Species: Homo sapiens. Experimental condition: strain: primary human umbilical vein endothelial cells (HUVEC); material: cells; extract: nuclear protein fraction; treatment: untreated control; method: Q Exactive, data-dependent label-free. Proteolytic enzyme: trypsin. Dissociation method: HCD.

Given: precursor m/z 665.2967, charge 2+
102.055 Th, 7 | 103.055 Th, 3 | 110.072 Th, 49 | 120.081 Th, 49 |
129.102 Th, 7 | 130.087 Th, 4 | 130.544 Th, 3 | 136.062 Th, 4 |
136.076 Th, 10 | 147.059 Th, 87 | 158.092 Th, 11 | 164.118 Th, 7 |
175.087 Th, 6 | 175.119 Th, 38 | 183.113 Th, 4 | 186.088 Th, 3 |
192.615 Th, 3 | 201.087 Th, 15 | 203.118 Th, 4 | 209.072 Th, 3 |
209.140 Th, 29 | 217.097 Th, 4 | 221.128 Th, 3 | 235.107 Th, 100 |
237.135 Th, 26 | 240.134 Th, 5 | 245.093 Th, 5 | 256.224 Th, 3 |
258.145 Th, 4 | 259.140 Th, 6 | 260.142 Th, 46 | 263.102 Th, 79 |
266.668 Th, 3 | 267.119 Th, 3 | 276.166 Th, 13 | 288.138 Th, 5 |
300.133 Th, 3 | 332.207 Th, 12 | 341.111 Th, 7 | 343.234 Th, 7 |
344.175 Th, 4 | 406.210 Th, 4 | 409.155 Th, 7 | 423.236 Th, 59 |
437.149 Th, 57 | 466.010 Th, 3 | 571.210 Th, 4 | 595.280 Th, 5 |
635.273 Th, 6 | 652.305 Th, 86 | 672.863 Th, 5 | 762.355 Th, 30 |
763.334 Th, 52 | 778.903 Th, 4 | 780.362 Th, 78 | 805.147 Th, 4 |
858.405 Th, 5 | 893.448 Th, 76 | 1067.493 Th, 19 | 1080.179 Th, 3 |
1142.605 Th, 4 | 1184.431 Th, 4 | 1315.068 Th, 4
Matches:
1. [Carbamyl]-DFMIQGGDFTR, confident, 99%
Theoretical neutral mass: 1328.5819 Da
Matched intensity: 63%
From protein: Peptidyl-prolyl cis-trans isomerase B (PPIB, P23284)
Protein positions: 99-109
Organism: Homo sapiens
Measured neutral mass: 1328.579 Da
What each peak is:
102.055 Th, 7 ? | 103.055 Th, 3 ? | 110.072 Th, 49 ? | 120.081 Th, 49 F immonium |
129.102 Th, 7 ? | 130.087 Th, 4 ? | 130.544 Th, 3 ? | 136.062 Th, 4 ? |
136.076 Th, 10 ? | 147.059 Th, 87 ? | 158.092 Th, 11 y1-17 | 164.118 Th, 7 ? |
175.087 Th, 6 ? | 175.119 Th, 38 y1 | 183.113 Th, 4 ? | 186.088 Th, 3 int. QG |
192.615 Th, 3 ? | 201.087 Th, 15 ? | 203.118 Th, 4 ? | 209.072 Th, 3 ? |
209.140 Th, 29 ? | 217.097 Th, 4 ? | 221.128 Th, 3 ? | 235.107 Th, 100 int. DF-28 |
237.135 Th, 26 ? | 240.134 Th, 5 ? | 245.093 Th, 5 ? | 256.224 Th, 3 ? |
258.145 Th, 4 ? | 259.140 Th, 6 y2-17 | 260.142 Th, 46 ? | 263.102 Th, 79 int. DF |
266.668 Th, 3 ? | 267.119 Th, 3 ? | 276.166 Th, 13 y2 | 288.138 Th, 5 ? |
300.133 Th, 3 ? | 332.207 Th, 12 ? | 341.111 Th, 7 ? | 343.234 Th, 7 ? |
344.175 Th, 4 ? | 406.210 Th, 4 y3-17 | 409.155 Th, 7 a3 | 423.236 Th, 59 y3 |
437.149 Th, 57 b3 | 466.010 Th, 3 ? | 571.210 Th, 4 ? | 595.280 Th, 5 y5 |
635.273 Th, 6 y6-17 | 652.305 Th, 86 y6 | 672.863 Th, 5 ? | 762.355 Th, 30 y7-18 |
763.334 Th, 52 y7-17 | 778.903 Th, 4 ? | 780.362 Th, 78 y7 | 805.147 Th, 4 ? |
858.405 Th, 5 ? | 893.448 Th, 76 y8 | 1067.493 Th, 19 ? | 1080.179 Th, 3 ? |
1142.605 Th, 4 ? | 1184.431 Th, 4 ? | 1315.068 Th, 4 ?